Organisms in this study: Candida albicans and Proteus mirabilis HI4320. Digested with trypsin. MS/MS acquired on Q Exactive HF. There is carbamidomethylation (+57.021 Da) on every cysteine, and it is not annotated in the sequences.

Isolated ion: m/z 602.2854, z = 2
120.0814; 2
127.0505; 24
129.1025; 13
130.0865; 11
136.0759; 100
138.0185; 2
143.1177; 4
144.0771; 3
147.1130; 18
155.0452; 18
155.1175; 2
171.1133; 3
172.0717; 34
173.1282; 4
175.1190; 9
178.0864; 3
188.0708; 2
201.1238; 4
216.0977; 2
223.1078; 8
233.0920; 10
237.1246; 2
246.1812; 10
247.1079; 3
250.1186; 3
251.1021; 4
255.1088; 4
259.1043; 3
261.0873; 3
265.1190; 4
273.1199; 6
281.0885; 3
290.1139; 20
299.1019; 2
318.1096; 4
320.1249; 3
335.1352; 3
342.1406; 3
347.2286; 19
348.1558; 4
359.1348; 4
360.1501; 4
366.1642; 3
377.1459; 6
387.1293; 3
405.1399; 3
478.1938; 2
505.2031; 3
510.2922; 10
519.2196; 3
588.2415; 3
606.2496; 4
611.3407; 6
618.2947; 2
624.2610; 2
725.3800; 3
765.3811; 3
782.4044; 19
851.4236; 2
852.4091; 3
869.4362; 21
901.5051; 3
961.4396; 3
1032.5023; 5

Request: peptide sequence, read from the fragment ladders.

The precursor m/z of 602.2854 at charge 2+ translates to a neutral mass of 1202.556 Da.

y series, read from the C-terminus, starting from water plus a proton (19.018):
y1 147.1130: +128.0952 = K
y2 246.1812: +99.0682 = V
y3 347.2286: +101.0474 = T
y4 510.2922: +163.0636 = Y
y5 611.3407: +101.0485 = T
y6 725.3800: +114.0393 = N
y7 782.4044: +57.0244 = G
y8 869.4362: +87.0318 = S
y9 1032.5023: +163.0661 = Y
Interval from the last y ion to the full peptide (MH+): 171.06 = maybe G + N; order not shown

b series from the N-terminal end, starting value H+ (1.007):
b2 172.0717: +171.0644 = maybe G + N; order not shown
b3 335.1352: +163.0635 = Y

Combined: [171.0644]YSGNTYTVK. These steps give only the mass of each gap.

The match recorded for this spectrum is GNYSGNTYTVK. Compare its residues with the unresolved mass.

Gap 171.0644 -> GN (171.064)
Whole peptide: calculated 1202.557 Da, measured 1202.556.

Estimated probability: 99%
Annotated peaks: 129.1025 = y1-H2O, 130.0865 = y1-NH3, 136.0759 = Imm-Y, 144.0771 = a2, 147.1130 = y1, 155.0452 = b2-NH3, 172.0717 = b2, 173.1282 = int(TV-CO), 201.1238 = int(TV), 216.0977 = int(NT), 223.1078 = int(YS-CO), 233.0920 = int(YS-H2O), 237.1246 = int(TY-CO), 246.1812 = y2, 247.1079 = int(TY-H2O), 251.1021 = int(YS), 255.1088 = int(GNT-H2O), 259.1043 = int(SGN), 265.1190 = int(TY), 273.1199 = int(GNT), 318.1096 = b3-NH3, 335.1352 = b3, 347.2286 = y3, 348.1558 = int(TYT-H2O), 360.1501 = int(SGNT), 366.1642 = int(TYT), 405.1399 = b4-NH3, 510.2922 = y4, 611.3407 = y5, 725.3800 = y6, 765.3811 = y7-NH3, 782.4044 = y7, 851.4236 = y8-H2O, 852.4091 = y8-NH3, 869.4362 = y8, 1032.5023 = y9